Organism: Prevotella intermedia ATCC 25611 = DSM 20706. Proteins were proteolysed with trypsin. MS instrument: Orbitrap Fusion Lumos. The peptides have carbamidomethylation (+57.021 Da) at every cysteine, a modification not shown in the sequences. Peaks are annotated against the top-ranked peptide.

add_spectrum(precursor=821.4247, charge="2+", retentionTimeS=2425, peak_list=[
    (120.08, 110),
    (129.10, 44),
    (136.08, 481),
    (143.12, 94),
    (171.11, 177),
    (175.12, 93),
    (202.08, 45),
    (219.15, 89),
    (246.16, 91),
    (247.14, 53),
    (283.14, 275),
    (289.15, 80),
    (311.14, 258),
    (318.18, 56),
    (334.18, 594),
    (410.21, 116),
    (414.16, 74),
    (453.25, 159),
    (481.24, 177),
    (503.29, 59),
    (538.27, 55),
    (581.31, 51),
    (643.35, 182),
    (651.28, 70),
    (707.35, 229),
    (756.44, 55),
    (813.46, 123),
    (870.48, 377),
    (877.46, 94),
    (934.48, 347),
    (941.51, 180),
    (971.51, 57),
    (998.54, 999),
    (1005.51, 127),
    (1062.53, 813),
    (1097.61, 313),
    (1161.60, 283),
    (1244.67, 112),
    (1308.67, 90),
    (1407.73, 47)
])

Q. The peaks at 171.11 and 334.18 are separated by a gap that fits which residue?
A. The spacing of 163.07 matches tyrosine (Y), whose residue mass is 163.06.

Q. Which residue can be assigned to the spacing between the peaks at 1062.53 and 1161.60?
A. The residue matching the gap of 99.07 is valine (V), residue mass 99.07.

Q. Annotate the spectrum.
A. y1 +R 175.12 | y2 +A 246.16 | y5 +SAV 503.29 | y7 +GM[Oxidation] 707.35 | y9 +GI 877.46 | y10 +G 934.48 | y11 +A 1005.51 | y12 +G 1062.53 | y13 +V 1161.60 | y13²⁺ 581.31 | y14 +F 1308.67 | b2 +AV 171.11 | b3 +Y 334.18 | b4 +F 481.24 | y7-CH4SO 643.35 | y8-CH4SO 756.44 | y9-CH4SO 813.46 | y10-CH4SO 870.48 | y11-CH4SO 941.51 | y12-CH4SO 998.54 | y13-CH4SO 1097.61 | y14-CH4SO 1244.67 | y15-CH4SO 1407.73 | a2 143.12 | a4 453.25 | int FV-CO 219.15 | int FV 247.14 | int YF-CO 283.14 | int YF 311.14 | int VYF 410.21 | imm. F 120.08 | imm. Y 136.08

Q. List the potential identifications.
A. AVYFVGAGGIGM[Oxidation]SAVAR
Match probability: 99%
Other possibilities: none found